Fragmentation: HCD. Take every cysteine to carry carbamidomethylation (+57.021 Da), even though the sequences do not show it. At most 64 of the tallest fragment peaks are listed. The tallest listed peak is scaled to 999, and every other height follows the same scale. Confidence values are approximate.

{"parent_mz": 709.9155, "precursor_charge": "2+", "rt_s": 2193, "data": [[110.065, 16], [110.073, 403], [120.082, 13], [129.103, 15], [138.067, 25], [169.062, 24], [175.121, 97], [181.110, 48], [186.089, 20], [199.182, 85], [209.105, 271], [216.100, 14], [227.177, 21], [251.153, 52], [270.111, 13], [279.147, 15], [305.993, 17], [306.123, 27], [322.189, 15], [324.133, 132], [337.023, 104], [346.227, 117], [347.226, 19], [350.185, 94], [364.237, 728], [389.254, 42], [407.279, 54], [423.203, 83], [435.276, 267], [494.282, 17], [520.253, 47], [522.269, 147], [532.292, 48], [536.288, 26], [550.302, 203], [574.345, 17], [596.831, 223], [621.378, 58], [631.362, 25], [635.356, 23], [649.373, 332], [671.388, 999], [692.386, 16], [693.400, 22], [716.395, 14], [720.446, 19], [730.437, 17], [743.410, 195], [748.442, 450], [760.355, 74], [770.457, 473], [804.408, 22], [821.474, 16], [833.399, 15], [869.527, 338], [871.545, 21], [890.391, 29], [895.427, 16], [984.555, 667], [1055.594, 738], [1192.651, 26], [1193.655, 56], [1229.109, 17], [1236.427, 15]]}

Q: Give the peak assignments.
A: 175.121 y(1), 389.254 y(3), 671.388 y(6), 770.457 y(7), 869.527 y(8), 984.555 y(9), 1055.594 y(10), 1192.651 y(11), 596.831 y(11)^2, 227.177 b(2), 364.237 b(3), 435.276 b(4), 550.302 b(5), 649.373 b(6), 748.442 b(7), 346.227 b(3)-H2O, 532.292 b(5)-H2O, 631.362 b(6)-H2O, 730.437 b(7)-H2O, 199.182 a(2), 407.279 a(4), 621.378 a(6), 720.446 a(7), 181.110 internal-HA-CO, 186.089 internal-NA, 209.105 internal-HA, 251.153 internal-LH, 322.189 internal-LHA, 324.133 internal-HAD, 423.203 internal-HADV, 110.073 imm(H)

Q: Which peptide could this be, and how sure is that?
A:
#1 LLHADVVPNATIR, probability 99%

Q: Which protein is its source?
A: Putative inactive phosphatidylinositol 4-kinase alpha-like protein P1 (PI4KAP1, Q8N8J0), residues 102 to 114 (shared; other genes: 2).